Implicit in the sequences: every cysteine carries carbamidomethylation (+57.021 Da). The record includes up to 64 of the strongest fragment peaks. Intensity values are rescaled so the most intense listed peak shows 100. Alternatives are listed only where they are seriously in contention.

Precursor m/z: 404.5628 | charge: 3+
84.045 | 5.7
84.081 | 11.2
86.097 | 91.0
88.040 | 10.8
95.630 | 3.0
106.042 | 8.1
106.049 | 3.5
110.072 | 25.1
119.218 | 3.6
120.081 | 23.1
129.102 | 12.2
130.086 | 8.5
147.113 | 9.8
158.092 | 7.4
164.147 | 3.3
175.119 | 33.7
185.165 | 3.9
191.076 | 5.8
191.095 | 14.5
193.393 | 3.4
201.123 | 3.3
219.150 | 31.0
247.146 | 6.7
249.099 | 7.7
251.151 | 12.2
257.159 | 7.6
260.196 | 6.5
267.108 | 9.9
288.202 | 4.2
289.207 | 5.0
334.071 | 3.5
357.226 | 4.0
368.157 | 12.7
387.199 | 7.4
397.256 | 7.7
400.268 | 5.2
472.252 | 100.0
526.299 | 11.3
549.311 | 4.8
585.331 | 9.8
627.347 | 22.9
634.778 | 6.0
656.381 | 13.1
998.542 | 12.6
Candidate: RISDLTEHLK - 99%
PTMs: none
Error: -0.3 ppm
Cleavages seen: 7 of 9
Protein's organism: Streptomyces rimosus
Fragment ions: 84.045 (imm. E-H2O) | 84.081 (imm. K-NH3) | 86.097 (imm. L/I) | 88.040 (imm. D) | 110.072 (imm. H) | 129.102 (y1-H2O) | 130.086 (y1-NH3) | 147.113 (y1) | 201.123 (int(IS)) | 249.099 (int(EH-H2O)) | 251.151 (int(HL)) | 260.196 (y2) | 267.108 (int(EH)) | 357.226 (b3) | 368.157 (int(TEH)) | 397.256 (y3) | 472.252 (b4) | 526.299 (y4) | 585.331 (b5) | 627.347 (y5)

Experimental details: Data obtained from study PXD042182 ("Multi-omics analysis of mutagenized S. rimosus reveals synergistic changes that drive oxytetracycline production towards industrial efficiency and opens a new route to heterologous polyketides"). In terms of species, the sample is from Streptomyces rimosus subsp. rimosus. Sample details: material: cells. Digestion of the proteins employed trypsin. Instrument = Q Exactive HF. Where isotope peaks gave a fragment's charge, it was converted to its singly charged m/z.